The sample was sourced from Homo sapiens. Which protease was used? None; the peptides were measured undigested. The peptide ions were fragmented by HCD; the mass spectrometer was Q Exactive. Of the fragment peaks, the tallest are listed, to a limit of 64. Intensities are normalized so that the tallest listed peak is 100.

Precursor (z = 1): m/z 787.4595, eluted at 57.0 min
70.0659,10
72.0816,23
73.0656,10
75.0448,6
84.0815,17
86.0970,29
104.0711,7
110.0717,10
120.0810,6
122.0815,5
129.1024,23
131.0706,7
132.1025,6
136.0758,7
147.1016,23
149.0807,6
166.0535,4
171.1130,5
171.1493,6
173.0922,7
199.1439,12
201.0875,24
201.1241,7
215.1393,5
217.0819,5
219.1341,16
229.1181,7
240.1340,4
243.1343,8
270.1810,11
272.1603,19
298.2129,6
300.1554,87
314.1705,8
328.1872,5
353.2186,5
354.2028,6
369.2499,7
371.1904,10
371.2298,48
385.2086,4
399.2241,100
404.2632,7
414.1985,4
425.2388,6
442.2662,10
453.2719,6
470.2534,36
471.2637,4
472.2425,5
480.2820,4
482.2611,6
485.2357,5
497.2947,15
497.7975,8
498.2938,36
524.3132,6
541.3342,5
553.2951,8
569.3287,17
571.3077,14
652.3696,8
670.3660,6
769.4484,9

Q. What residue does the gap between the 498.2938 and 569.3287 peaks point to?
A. The spacing comes out at 71.0349. That corresponds to alanine (A), residue mass 71.0371.

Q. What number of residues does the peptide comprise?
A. A total of 8 residues.

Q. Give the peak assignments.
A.
- y2, 219.13
- b2, 201.09
- b3, 300.16
- b4, 399.22
- b5, 498.29
- b6, 569.33
- y2-H2O, 201.12
- y4-H2O, 371.23
- b5-H2O, 480.28
- b7-H2O, 652.37
- a2, 173.09
- a3, 272.16
- a6, 541.33
- precursor-H2O, 769.45
- internal VA, 171.11
- internal VV-CO, 171.15
- internal VV, 199.14
- internal EV, 229.12
- internal VVA, 270.18
- internal VVV, 298.21
- internal EVV, 328.19
- internal VVVA, 369.25
- imm(V), 72.08

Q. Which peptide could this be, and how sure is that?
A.
#1 AEVVVATV, probability 99%

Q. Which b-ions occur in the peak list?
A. b2, b3, b4, b5 and b6.